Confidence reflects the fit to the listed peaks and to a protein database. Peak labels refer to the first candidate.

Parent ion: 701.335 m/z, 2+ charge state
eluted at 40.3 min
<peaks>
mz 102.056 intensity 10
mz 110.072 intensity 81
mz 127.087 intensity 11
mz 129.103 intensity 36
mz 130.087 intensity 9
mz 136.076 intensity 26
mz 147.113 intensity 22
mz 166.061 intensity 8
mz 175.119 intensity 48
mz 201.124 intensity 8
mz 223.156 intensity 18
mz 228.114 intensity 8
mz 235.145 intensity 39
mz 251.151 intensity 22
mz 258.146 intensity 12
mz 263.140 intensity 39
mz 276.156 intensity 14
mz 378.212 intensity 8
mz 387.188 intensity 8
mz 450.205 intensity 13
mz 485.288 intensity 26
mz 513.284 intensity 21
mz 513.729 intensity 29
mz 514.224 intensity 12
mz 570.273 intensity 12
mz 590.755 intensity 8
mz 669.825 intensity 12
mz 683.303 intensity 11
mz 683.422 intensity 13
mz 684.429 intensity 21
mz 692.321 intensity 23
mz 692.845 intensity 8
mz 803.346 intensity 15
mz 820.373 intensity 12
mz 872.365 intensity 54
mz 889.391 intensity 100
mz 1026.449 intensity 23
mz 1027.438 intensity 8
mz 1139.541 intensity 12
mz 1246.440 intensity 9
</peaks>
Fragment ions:
102.056 → Imm-E
110.072 → Imm-H
129.103 → y1-H2O
130.087 → y1-NH3
147.113 → y1
258.146 → y2-H2O
276.156 → y2
387.188 → y3-H2O
692.321 → y5
803.346 → y7-NH3
820.373 → y7
Candidate peptides:
1. THVMLGAE[+57.0215]TEEK (confidence 0.30)
2. TFRNYSLDEEK (confidence 0.20)
3. something else (confidence 0.50)
Measured neutral mass: 1400.655 Da

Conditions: The sample material stems from Homo sapiens. The peptides result from digestion with trypsin. Fragmentation by HCD; spectra measured on Q Exactive HF.